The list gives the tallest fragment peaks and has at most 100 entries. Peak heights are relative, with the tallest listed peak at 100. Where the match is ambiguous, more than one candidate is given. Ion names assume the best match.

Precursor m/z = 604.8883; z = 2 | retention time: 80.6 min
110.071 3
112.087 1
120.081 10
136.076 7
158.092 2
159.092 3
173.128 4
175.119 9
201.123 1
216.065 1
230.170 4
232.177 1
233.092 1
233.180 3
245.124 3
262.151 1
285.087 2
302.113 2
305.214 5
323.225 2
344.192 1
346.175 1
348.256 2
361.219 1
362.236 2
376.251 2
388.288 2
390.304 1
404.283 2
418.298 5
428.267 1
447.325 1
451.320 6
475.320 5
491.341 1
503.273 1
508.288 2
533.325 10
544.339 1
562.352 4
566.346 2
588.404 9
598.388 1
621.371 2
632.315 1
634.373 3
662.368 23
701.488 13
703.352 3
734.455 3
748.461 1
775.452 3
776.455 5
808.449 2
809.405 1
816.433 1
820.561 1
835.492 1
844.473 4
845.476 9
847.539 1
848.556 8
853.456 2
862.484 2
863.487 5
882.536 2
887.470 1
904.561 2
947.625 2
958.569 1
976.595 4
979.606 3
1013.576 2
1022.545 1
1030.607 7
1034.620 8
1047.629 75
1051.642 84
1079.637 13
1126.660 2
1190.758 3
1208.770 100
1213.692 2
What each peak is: 112.09 (Imm-R-NH3), 120.08 (Imm-F), 158.09 (y1-NH3), 175.12 (y1), 245.12 (y2-NH3), 262.15 (y2), 305.21 (tag ion), 344.19 (y3-NH3), 361.22 (y3), 362.24 (b1), 447.33 (a2), 475.32 (b2), 508.29 (y4), 588.40 (b3), 621.37 (y5), 701.49 (b4), 734.46 (y6), 820.56 (a5), 847.54 (y7), 848.56 (b5), 947.63 (b6), 1208.77 (prec)
Call: (+304.21)-GIILFVSR
Probability: 75%
Close rivals: (+304.21)-GLLLFVSR 15%
Mass alone cannot separate the I and L versions.

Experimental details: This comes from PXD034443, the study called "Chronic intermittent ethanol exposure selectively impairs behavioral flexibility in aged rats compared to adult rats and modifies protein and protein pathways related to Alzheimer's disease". The sample material stems from Rattus norvegicus. The proteins had been digested by trypsin. MS used: Q Exactive HF.